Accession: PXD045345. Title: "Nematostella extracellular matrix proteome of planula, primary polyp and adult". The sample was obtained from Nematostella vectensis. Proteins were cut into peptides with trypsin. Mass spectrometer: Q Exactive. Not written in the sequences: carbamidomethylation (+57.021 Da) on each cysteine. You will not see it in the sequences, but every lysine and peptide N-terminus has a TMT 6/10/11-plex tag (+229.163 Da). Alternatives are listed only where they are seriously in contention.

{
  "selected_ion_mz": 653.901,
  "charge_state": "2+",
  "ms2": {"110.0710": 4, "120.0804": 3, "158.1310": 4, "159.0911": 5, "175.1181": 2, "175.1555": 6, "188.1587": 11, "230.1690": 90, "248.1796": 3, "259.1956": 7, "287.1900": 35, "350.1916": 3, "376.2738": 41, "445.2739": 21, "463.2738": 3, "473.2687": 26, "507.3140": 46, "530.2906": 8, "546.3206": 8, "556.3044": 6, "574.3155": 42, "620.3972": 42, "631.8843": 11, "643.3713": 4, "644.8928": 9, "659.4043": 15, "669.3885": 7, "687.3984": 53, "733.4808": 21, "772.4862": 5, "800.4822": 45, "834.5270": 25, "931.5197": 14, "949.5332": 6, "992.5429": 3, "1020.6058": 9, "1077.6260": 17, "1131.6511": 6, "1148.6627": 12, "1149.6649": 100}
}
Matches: {"GWTIIMK": "secure, 99%"}
Formula: C56[13C]8H105N11[15N]2O13S
Calculated monoisotopic mass: 1305.7885 Da
Matched intensity: 74%
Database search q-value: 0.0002
Matched peaks:
159.09 imm(W)
230.17 cleaved tag
259.20 a1
287.19 b1
376.27 y1
445.27 a2
473.27 b2
507.31 y2
546.32 a3
556.30 b3-H2O
574.32 b3
620.40 y3
644.89 p-H2O(2+)
659.40 a4
669.39 b4-H2O
687.40 b4
733.48 y4
772.49 a5
800.48 b5
834.53 y5
931.52 b6
1020.61 y6